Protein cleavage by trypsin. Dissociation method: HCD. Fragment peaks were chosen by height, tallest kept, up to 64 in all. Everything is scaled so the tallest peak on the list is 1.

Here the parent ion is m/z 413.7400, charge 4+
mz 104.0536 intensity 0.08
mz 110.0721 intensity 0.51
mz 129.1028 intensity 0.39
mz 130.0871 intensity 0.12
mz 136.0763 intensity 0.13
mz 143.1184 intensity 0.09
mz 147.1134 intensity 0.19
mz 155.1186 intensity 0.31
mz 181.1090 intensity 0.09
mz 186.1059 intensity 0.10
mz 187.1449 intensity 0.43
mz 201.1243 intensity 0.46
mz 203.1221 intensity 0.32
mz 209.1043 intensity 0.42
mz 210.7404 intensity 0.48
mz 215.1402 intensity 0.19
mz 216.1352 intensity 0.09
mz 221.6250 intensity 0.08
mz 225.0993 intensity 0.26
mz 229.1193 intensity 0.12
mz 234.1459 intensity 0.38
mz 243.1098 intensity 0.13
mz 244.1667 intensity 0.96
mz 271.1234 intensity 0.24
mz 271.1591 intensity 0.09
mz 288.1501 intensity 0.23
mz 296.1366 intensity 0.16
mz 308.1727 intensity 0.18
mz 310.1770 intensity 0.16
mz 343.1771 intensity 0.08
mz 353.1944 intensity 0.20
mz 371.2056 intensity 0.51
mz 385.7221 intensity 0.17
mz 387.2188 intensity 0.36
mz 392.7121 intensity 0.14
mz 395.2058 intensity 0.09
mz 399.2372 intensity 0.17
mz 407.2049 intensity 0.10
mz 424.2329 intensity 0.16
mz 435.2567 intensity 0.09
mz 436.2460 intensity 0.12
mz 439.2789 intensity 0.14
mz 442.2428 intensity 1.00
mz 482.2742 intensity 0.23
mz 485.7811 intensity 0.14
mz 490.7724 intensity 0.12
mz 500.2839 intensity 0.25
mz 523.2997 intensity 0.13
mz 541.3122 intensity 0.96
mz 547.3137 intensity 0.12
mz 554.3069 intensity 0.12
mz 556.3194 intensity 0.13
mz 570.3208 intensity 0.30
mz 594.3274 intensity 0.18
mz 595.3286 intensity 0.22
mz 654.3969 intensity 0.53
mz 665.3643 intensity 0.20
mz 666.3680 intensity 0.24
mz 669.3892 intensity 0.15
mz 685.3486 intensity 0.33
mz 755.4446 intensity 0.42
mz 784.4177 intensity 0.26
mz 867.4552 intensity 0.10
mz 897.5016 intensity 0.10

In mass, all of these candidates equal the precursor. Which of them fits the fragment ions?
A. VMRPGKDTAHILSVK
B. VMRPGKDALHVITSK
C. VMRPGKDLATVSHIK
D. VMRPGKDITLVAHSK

Option: D; peptide: VMRPGKDITLVAHSK.

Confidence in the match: 99%
Fragment annotation: 442.2428 [y4] | 541.3122 [y5] | 654.3969 [y6] | 371.2056 [y3] | 110.0721 [immonium H] | 201.1243 [int. DI-CO] | 187.1449 [int. IT-CO] | 209.1043 [int. AH] | 755.4446 [y7] | 129.1028 [y1-H2O] | 234.1459 [y2] | 387.2188 [b3] | 203.1221 [a2] | 784.4177 [b7] | 225.0993 [int. HS] | 288.1501 [int. MR] | 353.1944 [y3-H2O] | 147.1134 [y1] | 215.1402 [int. IT] | 308.1727 [int. VAH] | 296.1366 [int. AHS] | 424.2329 [y4-H2O] | 669.3892 [b6] | 439.2789 [int. RPGK] | 392.7121 [b7 2+] | 556.3194 [b10 2+] | 523.2997 [y5-H2O] | 130.0871 [y1-NH3] | 490.7724 [b9-H2O 2+] | 547.3137 [b10-H2O 2+] | 229.1193 [int. DI] | 897.5016 [b8] | 186.1059 [y3 2+] | 271.1591 [y5 2+] | 216.1352 [y2-H2O] | 181.1090 [y5 3+] | 395.2058 [int. VAHS] | 221.6250 [y4 2+] | 104.0536 [immonium M]
Likely interfering peptide: RLETAAGNLYK, 3+, precursor 412.56. Ions: 310.1770 [y2] | 399.2372 [b3] | 500.2839 [b4] | 594.3274 [y5] | 665.3643 [y6]